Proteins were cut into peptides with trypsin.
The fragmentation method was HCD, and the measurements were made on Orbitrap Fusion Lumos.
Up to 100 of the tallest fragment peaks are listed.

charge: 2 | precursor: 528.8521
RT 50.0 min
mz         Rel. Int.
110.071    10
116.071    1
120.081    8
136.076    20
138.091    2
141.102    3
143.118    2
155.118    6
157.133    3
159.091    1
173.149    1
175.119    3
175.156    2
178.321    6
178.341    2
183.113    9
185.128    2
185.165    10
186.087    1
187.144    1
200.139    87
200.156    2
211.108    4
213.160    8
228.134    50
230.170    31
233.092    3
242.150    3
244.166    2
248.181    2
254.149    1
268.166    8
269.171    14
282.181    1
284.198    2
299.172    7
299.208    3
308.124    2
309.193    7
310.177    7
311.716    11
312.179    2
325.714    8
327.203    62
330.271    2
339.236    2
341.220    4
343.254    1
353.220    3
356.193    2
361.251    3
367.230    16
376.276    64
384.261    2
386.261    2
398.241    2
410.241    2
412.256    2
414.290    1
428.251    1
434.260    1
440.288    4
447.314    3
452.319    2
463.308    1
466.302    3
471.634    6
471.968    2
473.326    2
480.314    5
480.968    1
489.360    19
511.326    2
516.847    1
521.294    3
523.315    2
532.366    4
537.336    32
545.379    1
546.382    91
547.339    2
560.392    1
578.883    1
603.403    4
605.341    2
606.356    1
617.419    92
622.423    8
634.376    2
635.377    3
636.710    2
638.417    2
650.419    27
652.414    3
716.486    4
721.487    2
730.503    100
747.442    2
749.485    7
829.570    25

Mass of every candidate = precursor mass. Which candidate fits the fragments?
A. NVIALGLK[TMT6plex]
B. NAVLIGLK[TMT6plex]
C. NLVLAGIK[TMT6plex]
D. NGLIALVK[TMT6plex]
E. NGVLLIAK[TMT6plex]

NLVLAGIK[TMT6plex] (C). Compare the matched b and y ions: 7 for A, 6 for B, 10 for C, 2 for D and 3 for E.

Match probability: 99%
Explained peaks: 157.133: int LA-CO, 185.128: int LA, 185.165: int LV-CO, 200.139: a2, 211.108: b2-NH3, 213.160: int LV, 228.134: b2, 230.170: intact tag, 242.150: int LAG, 284.198: int VLA, 299.208: a3, 309.193: b3-H2O, 310.177: b3-NH3, 327.203: b3, 341.220: int VLAG, 376.276: y1, 440.288: b4, 489.360: y2, 511.326: b5, 546.382: y3, 617.419: y4, 730.503: y5, 829.570: y6